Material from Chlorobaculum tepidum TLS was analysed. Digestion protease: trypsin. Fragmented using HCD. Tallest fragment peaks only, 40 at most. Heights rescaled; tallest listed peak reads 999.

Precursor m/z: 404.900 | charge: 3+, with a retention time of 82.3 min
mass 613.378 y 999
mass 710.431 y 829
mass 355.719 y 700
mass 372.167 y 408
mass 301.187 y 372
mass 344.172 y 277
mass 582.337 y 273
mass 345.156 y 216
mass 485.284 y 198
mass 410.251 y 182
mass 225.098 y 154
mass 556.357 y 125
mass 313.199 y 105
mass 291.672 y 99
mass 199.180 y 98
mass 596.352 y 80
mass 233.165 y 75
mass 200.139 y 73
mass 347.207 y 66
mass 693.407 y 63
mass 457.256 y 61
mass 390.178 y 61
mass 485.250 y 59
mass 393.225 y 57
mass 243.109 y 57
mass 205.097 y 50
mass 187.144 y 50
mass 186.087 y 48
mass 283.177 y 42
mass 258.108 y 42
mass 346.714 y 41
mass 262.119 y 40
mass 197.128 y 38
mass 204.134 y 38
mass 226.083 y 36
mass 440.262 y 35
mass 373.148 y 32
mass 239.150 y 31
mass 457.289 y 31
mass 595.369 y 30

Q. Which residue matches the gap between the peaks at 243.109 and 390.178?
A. A gap of 147.069 fits phenylalanine (F), residue mass 147.068.

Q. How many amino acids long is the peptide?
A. Its length is 12 residues.

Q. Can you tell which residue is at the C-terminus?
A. Lysine (K)

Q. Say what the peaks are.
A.
186.087	b(2)
204.134	y(2)
205.097	internal-GF
225.098	b(3)-H2O
226.083	b(3)-NH3
243.109	b(3)
262.119	internal-GGF
283.177	y(3)-H2O
301.187	y(3)
313.199	internal-GVR
347.207	y(7)-NH3++
355.719	y(7)++
372.167	b(4)-H2O
373.148	b(4)-NH3
390.178	b(4)
410.251	internal-PGVR
440.262	y(4)-NH3
457.289	y(4)
485.250	b(5)-H2O
556.357	y(5)
596.352	y(6)-NH3
613.378	y(6)
693.407	y(7)-NH3
710.431	y(7)

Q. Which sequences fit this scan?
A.
- QGGFIPGVRPGK [0.99]

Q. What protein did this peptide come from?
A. Protein translocase subunit SecY (secY, Q8KAJ1), residues 344 to 355.

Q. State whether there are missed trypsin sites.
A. Zero missed sites.

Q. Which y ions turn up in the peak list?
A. y2, y3, y4, y5, y6 and y7.